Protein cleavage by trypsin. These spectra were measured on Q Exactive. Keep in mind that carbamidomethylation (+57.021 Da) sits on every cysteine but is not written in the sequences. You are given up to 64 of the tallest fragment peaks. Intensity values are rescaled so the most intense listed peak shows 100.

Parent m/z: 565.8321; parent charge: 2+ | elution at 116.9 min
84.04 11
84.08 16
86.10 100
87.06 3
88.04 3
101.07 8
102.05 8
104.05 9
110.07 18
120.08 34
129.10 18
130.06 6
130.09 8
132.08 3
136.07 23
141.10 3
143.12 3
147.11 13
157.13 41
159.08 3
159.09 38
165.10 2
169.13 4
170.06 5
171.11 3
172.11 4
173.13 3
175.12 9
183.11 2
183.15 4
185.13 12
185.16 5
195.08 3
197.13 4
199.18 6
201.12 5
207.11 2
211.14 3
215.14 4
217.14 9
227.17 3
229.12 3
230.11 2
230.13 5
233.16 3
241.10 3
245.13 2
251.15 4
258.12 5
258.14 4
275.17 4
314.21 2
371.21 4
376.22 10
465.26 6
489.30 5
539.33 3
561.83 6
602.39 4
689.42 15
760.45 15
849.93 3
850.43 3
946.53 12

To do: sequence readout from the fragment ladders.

Precursor (2+) at m/z 565.8321: neutral mass 1129.650 Da.

y ladder, read from the C-terminal end, beginning with water plus a proton (19.018):
y1 147.11: +128.09 = K
y2 275.17: +128.06 = Q
y3 376.22: +101.05 = T
y4 489.30: +113.08 = L/I
y5 602.39: +113.09 = L/I
y6 689.42: +87.03 = S
y7 760.45: +71.03 = A
y8 946.53: +186.08 = W
Delta (MH+ - last y): 184.13 = perhaps A + L/I (order unknown)

b series, reading in from the N-terminus, initial value a proton (1.007):
b2 185.13: +184.12 = perhaps A + L/I (order unknown)
b3 371.21: +186.08 = W

What the steps support is {184.12}WASLLTQK; they leave the rest open. Each L may be isoleucine.

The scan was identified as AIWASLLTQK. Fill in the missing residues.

184.12: AI, 184.121 by calculation
Its calculated mass is 1129.650 Da, and the precursor gives 1129.650.

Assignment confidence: near certain
Peak identities: 147.11 y1 +K, 275.17 y2 +Q, 376.22 y3 +T, 489.30 y4 +L, 602.39 y5 +L, 689.42 y6 +S, 760.45 y7 +A, 946.53 y8 +W, 185.13 b2 +AI, 371.21 b3 +W, 129.10 y1-H2O, 130.09 y1-NH3, 258.14 y2-NH3, 465.26 y8-NH3^2, 157.13 a2, 159.08 internal-AS, 173.13 internal-SL-CO, 183.11 internal-SL-H2O, 197.13 internal-LT-H2O, 199.18 internal-LL-CO, 201.12 internal-SL, 215.14 internal-LT, 227.17 internal-LL, 230.11 internal-TQ, 230.13 internal-WA-CO, 258.12 internal-WA, 314.21 internal-SLL, 84.04 immonium Q-NH3, 84.08 immonium K-NH3, 86.10 immonium L/I, 101.07 immonium Q, 159.09 immonium W